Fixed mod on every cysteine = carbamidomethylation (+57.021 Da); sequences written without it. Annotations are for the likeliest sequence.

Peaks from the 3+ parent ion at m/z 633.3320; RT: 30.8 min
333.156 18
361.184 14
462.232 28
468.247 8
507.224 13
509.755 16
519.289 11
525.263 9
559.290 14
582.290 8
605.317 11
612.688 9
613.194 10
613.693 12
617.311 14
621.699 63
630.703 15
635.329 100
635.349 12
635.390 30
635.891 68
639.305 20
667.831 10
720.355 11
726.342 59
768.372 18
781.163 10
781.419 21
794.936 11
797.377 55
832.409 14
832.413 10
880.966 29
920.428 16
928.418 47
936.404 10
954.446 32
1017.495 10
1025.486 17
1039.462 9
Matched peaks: y5 = 519.289, y7 = 781.419, y14^2 = 794.936, y16^2 = 880.966, b9^2 = 509.755, b10^2 = 559.290
Potential peptides:
* HGDIRPENVVYVTSGVR 0.90
Modified residues: none; Molecular formula: C82H132N26O26; Mass error: -3.4 ppm; Intensity explained: 11%; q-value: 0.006; Measured neutral mass: 1896.974 Da; Order not fixed by the main ion series: G2-D3, I4-V9, Y11-V12, T13-R17

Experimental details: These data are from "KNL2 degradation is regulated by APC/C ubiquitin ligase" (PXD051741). The sample comes from Arabidopsis thaliana. Experimental condition: extract: IgG bead affinity purification, in-gel tryptic digest. The digest was prepared with trypsin. The instrument was maXis.